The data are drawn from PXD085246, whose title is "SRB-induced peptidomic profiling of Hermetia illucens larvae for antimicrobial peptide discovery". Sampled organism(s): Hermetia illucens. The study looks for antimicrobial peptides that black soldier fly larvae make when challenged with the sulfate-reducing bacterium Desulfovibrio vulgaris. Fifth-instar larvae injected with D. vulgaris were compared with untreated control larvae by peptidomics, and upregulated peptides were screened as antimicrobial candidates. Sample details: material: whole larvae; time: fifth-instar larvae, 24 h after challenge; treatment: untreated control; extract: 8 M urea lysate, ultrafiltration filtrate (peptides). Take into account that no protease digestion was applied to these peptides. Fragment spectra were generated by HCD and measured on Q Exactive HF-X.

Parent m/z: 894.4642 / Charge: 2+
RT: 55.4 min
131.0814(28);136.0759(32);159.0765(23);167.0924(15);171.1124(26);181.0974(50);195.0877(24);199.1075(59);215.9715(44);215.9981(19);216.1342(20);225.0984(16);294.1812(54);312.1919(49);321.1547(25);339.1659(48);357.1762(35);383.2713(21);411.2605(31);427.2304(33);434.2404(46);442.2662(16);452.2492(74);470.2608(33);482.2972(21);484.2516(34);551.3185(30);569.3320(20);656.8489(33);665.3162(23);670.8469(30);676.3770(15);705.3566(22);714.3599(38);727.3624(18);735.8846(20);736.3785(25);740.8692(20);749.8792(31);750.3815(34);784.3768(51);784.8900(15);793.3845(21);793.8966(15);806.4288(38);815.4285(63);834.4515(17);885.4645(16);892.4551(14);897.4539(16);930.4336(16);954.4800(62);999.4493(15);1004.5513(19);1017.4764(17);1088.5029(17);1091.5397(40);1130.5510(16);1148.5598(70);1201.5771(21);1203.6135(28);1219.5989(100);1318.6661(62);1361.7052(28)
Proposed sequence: SAPTLVAGHGLGGWGHSAL (99%)
Modifications: none
Molecular formula: C80H122N24O23
Calculated monoisotopic mass: 1786.9115 Da
Mass error: +1.3 ppm
Matched intensity: 71%
Bonds covered: 12 of 18
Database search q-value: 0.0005
Source protein: Uncharacterized protein (HERILL_LOCUS4017, A0A7R8YQ07)
Neutral mass: 1786.914 Da
Stretches of unproven order: S1-A2, P3-T4, G12-W14, S17-L19
Fragment assignments: a2 = 131.0814, b2 = 159.0765, int GH-CO = 167.0924, int VA = 171.1124, int PT-H2O = 181.0974, int GH = 195.0877, int PT = 199.1075, int HS = 225.0984, int PTL-H2O = 294.1812, int PTL = 312.1919, b4-H2O = 339.1659, b4 = 357.1762, int PTLV = 411.2605, y4 = 427.2304, a5 = 442.2662, b5-H2O = 452.2492, b5 = 470.2608, int PTLVA = 482.2972, y5 = 484.2516, b6-H2O = 551.3185, b6 = 569.3320, b16-H2O++ = 740.8692, b16++ = 749.8792, b16++ iso1 = 750.3815, y8 = 784.3768, y17-H2O++ = 806.4288, y17++ = 815.4285, b9 = 834.4515, precursor-H2O++ = 885.4645, y9 = 897.4539, y10 = 954.4800, b11 = 1004.5513, y11 = 1091.5397, y12-H2O = 1130.5510, y12 = 1148.5598, y13-H2O = 1201.5771, y13 = 1219.5989, y14 = 1318.6661, b15 = 1361.7052